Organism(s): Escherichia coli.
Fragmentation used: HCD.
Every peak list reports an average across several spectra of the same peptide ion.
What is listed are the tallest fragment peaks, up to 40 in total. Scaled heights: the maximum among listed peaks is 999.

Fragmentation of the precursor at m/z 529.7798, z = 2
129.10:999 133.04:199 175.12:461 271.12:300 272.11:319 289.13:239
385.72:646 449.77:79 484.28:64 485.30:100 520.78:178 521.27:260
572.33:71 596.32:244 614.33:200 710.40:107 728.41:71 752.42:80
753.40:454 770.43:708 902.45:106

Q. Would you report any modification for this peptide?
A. Yes. Reportable: carbamidomethylation on C1.

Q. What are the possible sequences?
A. C(+57.02)KPTSPGRR
Match probability: 99%

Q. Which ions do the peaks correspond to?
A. 770.43: y7, 385.72: y7^2, 175.12: y1, 753.40: y7-17, 272.11: b2-17, 271.12: b2-18, 521.27: p-17^2, 596.32: int. PTSPGR, 289.13: b2, 133.04: a1, 520.78: p-18^2, 485.30: y4, 752.42: y7-18, 449.77: y8^2, 572.33: y5

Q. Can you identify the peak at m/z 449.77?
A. The peak at m/z 449.77 is the ion y8^2, which here means the last 8 residues (KPTSPGRR), charge 2+.

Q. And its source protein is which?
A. Large ribosomal subunit protein uL2 (rplB, P60422), residues 6 to 14.

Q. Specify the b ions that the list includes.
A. b2.